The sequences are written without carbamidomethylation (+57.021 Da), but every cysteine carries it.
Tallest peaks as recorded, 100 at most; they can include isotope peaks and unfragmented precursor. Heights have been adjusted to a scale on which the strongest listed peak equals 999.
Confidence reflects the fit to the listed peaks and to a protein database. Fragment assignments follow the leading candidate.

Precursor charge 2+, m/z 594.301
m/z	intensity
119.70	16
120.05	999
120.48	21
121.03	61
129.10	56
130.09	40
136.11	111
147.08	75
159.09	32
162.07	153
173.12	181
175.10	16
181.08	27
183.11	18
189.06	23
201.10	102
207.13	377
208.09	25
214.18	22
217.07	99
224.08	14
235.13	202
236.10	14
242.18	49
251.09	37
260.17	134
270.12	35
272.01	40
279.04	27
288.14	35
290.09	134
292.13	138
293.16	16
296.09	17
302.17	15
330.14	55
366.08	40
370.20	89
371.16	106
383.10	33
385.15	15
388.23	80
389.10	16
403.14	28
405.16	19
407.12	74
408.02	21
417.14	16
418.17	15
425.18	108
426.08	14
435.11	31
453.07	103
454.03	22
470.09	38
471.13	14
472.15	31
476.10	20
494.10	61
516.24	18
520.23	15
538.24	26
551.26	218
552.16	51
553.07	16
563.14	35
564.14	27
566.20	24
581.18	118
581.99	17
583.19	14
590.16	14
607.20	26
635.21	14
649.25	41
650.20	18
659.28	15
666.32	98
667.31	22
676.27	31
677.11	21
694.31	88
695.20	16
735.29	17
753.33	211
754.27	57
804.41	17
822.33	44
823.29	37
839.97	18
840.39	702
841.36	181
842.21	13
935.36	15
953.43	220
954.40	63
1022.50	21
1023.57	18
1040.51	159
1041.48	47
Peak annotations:
129.10,y1-H2O+
136.11,immonium Y
147.08,y1+
207.13,a2+
217.07,b2-H2O+
235.13,b2+
242.18,y2-H2O+
260.17,y2+
330.14,b3-H2O+
370.20,y3-H2O+
371.16,y3-NH3+
388.23,y3+
389.10,y3+ isotope
407.12,a4+
435.11,b4+
551.26,y4+
552.16,y4+ isotope
649.25,y5-NH3+
650.20,y5-NH3+ isotope
666.32,y5+
667.31,y5+ isotope
753.33,y6+
754.27,y6+ isotope
822.33,y7-H2O+
840.39,y7+
841.36,y7+ isotope
953.43,y8+
954.40,y8+ isotope
1022.50,y9-H2O+
1040.51,y9+
1041.48,b9+
Plausible peptides:
- FSISSDYQLK (99%)
PTMs: none | Backbone bonds with an ion: 9 of 9 | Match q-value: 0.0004 | Order not shown by the fragments: none

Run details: Digested with trypsin. Fragmentation was done with HCD. Fragment m/z values are accurate only to about 0.5.